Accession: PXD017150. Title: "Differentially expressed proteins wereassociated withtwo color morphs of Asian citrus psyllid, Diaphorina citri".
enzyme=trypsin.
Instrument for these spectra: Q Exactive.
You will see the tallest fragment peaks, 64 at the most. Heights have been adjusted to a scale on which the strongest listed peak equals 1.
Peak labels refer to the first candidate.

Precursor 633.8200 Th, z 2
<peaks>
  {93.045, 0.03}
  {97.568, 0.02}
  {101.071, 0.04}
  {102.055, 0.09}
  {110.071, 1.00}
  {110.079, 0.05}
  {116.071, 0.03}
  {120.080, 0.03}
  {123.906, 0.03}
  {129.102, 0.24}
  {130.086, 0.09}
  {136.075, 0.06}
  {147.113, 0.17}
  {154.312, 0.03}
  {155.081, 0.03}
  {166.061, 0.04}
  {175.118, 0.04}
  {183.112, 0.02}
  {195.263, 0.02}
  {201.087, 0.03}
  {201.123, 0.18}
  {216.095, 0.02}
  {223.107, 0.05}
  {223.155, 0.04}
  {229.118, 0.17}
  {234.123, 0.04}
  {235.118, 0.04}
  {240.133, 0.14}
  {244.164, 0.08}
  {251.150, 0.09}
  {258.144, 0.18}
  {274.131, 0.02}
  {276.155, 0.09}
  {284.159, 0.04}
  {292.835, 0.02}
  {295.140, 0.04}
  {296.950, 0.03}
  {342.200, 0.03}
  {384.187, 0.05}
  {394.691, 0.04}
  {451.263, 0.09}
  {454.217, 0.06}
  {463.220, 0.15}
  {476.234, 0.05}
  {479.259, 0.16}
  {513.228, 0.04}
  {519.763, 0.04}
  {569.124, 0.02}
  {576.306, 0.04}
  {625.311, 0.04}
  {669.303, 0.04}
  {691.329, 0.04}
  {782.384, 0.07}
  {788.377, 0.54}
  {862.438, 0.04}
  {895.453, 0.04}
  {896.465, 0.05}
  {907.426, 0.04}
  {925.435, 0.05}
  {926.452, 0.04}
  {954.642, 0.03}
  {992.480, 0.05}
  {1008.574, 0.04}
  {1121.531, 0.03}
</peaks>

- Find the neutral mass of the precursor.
  1265.625 Da, obtained as 2 × (m/z − 1.00728).

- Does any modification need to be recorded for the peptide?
  No modification to report.

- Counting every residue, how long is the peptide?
  The peptide has 11 residues.

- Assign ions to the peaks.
  147.113 → y1 +K
276.155 → y2 +E
476.234 → y4 +AE
691.329 → y6 +SQ
788.377 → y7 +P
394.691 → y7^2+
925.435 → y8 +H
463.220 → y8^2+
519.763 → y9^2+ +L
229.118 → b2 +DL
342.200 → b3 +L
479.259 → b4 +H
576.306 → b5 +P
862.438 → b8 +SQA
129.102 → y1-H2O
130.086 → y1-NH3
258.144 → y2-H2O
907.426 → y8-H2O
454.217 → y8-H2O^2+
201.123 → a2
451.263 → a4
625.311 → p-NH3^2+
201.087 → int(AE)
216.095 → int(SQ)
223.155 → int(LH-CO)
235.118 → int(HP)
251.150 → int(LH)
384.187 → int(PSQA)
513.228 → int(PSQAE)
101.071 → Imm-Q
102.055 → Imm-E
110.071 → Imm-H

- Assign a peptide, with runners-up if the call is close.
  DLLHPSQAEEK
Est. probability: 0.99

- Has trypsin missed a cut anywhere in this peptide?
  It has none.